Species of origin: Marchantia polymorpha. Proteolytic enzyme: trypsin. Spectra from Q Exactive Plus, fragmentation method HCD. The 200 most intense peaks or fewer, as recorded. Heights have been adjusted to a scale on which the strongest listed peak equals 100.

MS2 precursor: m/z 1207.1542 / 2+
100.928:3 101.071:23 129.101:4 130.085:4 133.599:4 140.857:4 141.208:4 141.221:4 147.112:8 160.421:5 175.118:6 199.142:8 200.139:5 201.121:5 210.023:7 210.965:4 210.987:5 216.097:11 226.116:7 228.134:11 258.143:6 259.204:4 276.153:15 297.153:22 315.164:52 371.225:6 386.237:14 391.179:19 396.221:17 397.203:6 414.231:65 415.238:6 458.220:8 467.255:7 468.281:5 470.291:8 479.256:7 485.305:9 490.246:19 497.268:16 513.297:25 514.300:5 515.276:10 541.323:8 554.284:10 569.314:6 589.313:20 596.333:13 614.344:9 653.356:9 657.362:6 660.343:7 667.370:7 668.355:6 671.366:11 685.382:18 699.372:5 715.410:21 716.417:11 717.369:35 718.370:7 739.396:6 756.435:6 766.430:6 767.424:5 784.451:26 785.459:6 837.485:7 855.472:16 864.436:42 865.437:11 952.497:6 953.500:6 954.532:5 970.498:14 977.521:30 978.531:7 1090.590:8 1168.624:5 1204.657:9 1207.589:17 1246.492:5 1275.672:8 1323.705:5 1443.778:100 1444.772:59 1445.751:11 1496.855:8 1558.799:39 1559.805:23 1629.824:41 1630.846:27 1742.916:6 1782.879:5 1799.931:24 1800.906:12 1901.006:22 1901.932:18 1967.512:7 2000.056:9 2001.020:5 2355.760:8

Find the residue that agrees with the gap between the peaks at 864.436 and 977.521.
A gap of 113.085 fits leucine or isoleucine (L/I), residue mass 113.084.

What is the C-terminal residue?
Residue: lysine (K).

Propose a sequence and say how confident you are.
{"VSQVVTGLADPAANIIFGAVVDEK": "secure, 99%"}

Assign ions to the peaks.
Imm-Q 101.071
y1-H2O 129.101
y1-NH3 130.085
y1 147.112
internal VV 199.142
internal QV-CO 200.139
internal VT 201.121
internal SQ 216.097
internal QV 228.134
y2-H2O 258.143
y2 276.153
b3-H2O 297.153
b3 315.164
internal VTGL 371.225
a4 386.237
y3 391.179
b4-H2O 396.221
b4-NH3 397.203
b4 414.231
b4 isotope 415.238
internal PAANI 467.255
a5 485.305
y4 490.246
b5 513.297
b5 isotope 514.300
y5 589.313
b6-H2O 596.333
b6 614.344
b7-H2O 653.356
y6 660.343
b7 671.366
y7 717.369
y7 isotope 718.370
b8-H2O 766.430
b8 784.451
b8 isotope 785.459
b9-H2O 837.485
y8 864.436
y8 isotope 865.437
b10-H2O 952.497
b10-H2O isotope 953.500
y9 977.521
y9 isotope 978.531
y10 1090.590
y11 1204.657
y12 1275.672
y14 1443.778
y14 isotope 1444.772
y15 1558.799
y15 isotope 1559.805
y16 1629.824
y17 1742.916
y18 1799.931
y19 1901.006
y20 2000.056

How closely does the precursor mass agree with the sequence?
Error in ppm: +1.6 (calculated m/z 1207.1523).

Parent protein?
Uncharacterized protein (AXG93_1913s1900, A0A176WIQ3), residues 501 to 524 (not unique: other genes encoding it, 1).

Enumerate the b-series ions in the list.
b3, b4, b5, b6, b7 and b8.

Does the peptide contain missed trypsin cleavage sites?
Zero missed sites.